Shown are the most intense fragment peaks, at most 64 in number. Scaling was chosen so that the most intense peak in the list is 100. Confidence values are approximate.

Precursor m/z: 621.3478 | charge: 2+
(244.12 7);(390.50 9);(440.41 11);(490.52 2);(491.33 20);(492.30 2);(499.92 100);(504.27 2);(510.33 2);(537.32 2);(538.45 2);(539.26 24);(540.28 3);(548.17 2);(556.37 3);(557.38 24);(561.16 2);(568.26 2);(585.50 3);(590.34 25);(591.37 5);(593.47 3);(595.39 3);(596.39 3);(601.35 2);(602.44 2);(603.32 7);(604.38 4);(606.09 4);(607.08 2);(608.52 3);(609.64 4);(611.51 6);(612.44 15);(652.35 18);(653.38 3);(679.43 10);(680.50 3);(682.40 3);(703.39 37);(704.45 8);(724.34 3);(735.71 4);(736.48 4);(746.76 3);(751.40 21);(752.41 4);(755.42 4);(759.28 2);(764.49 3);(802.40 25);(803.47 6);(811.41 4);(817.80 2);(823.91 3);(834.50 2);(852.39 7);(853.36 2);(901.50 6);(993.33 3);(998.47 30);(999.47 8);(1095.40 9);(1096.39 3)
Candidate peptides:
1. AGDPVVLVTGWK (very strong)
Calculated mass: 1240.6816 Da
Stretches of unproven order: A1-G2, G10-W11
Fragment ions: 491.33 -> y4, 590.34 -> y5, 703.39 -> y6, 802.40 -> y7, 901.50 -> y8, 998.47 -> y9, 499.92 -> y9 2+, 557.38 -> y10 2+, 244.12 -> b3, 440.41 -> b5, 539.26 -> b6, 652.35 -> b7, 751.40 -> b8, 852.39 -> b9, 1095.40 -> b11, 834.50 -> b9-H2O, 612.44 -> p-H2O 2+, 492.30 -> y4 isotope, 540.28 -> b6 isotope, 591.37 -> y5 isotope, 653.38 -> b7 isotope, 704.45 -> y6 isotope, 752.41 -> b8 isotope, 803.47 -> y7 isotope, 853.36 -> b9 isotope, 999.47 -> y9 isotope, 1096.39 -> b11 isotope

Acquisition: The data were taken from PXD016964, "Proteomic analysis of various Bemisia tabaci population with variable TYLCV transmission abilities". Organism of origin: Bemisia tabaci. Sample details: material: whole adult insects; medium: cotton seedlings. The digest was prepared with trypsin. The instrument in this experiment was LTQ Orbitrap Velos. Fragment m/z values are accurate only to about 0.5.